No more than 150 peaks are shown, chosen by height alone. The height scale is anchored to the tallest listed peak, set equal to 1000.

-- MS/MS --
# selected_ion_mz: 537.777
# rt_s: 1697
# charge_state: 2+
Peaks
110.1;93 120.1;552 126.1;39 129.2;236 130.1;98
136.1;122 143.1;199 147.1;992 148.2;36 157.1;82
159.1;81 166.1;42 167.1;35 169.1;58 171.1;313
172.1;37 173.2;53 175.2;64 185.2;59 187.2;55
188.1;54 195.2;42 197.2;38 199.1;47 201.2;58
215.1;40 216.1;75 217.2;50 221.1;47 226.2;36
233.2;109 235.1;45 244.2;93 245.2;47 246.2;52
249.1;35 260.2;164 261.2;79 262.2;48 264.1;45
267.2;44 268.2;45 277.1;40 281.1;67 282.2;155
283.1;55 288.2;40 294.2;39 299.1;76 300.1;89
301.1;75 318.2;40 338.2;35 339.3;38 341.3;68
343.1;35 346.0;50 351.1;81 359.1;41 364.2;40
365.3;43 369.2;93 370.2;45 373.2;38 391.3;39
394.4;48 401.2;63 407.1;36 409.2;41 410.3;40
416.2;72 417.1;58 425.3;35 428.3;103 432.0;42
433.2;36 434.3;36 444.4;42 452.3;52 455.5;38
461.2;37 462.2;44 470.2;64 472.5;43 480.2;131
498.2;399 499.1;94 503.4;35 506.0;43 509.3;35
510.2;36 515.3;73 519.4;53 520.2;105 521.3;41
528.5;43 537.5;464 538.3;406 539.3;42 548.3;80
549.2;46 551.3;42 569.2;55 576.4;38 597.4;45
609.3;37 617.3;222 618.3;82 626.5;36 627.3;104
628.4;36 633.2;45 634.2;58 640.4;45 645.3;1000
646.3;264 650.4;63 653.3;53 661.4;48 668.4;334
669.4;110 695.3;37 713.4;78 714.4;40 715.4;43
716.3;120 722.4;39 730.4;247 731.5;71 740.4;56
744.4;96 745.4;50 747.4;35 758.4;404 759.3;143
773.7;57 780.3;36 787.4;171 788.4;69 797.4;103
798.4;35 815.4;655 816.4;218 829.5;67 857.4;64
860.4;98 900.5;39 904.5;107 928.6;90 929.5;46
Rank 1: VAPPSSEFIGA (firm, 99%)
Explained intensity: 29%; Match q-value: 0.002; Source protein: Epidermal growth factor receptor (Egfr, Q01279); Precursor neutral mass: 1073.539 Da; Order taken from the database: V1-A2, S6-E7, G10-A11
Explained peaks: y(2) (147.1) | y(3) (260.2) | y(9) (904.5) | b(2) (171.1) | b(3) (268.2) | b(4) (365.3) | b(5) (452.3) | b(7) (668.4) | b(8) (815.4) | b(9) (928.6) | y(2)-H2O (129.2) | b(8)-H2O (797.4) | a(2) (143.1) | imm F (120.1) | b(7) 13C (669.4) | b(8)-H2O 13C (798.4) | b(8) 13C (816.4) | b(9) 13C (929.5)

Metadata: Sample organism: Mus musculus. Recorded for this sample: material: pancreatic cancer cells; genotype: wild type (parental); extract: cell surface biotinylation enrichment. Proteins were cut into peptides with trypsin. The measurements used Orbitrap Fusion Lumos as the mass spectrometer and HCD for fragmentation. Fragment m/z values are accurate only to about 0.5.